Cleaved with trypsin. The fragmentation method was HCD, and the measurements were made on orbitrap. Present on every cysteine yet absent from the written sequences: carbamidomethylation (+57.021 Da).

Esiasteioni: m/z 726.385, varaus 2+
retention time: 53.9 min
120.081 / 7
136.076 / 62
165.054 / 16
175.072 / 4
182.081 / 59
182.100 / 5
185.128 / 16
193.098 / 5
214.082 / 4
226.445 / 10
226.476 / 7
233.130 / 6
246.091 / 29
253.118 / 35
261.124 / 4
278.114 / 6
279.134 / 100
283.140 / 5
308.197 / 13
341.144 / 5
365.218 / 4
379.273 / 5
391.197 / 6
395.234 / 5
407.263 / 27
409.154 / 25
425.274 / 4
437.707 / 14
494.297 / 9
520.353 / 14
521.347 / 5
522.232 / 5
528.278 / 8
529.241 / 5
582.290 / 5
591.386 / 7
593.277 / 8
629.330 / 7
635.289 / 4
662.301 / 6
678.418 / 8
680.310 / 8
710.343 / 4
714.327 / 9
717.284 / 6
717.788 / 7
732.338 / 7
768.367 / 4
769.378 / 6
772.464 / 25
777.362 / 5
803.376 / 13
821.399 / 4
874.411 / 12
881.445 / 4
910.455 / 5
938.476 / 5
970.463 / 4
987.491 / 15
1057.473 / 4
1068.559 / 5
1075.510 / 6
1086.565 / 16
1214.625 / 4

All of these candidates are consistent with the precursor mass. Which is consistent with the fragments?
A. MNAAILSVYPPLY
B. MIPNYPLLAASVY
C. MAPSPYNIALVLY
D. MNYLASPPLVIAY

D: MNYLASPPLVIAY. Compare the matched b and y ions: 2 for A, 1 for B, 2 for C and 12 for D.

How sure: very high, 99%
Fragment ions: 182.081 [y1], 253.118 [y2], 772.464 [y7], 246.091 [b2], 409.154 [b3], 522.232 [b4], 593.277 [b5], 680.310 [b6], 777.362 [b7], 874.411 [b8], 987.491 [b9], 1086.565 [b10], 662.301 [b6-H2O], 970.463 [b9-NH3], 1068.559 [b10-H2O], 185.128 [int(LA)], 278.114 [int(NY)], 308.197 [int(PPL)], 391.197 [int(NYL)], 407.263 [int(PPLV)], 520.353 [int(PPLVI)], 591.386 [int(PPLVIA)], 136.076 [immonium Y]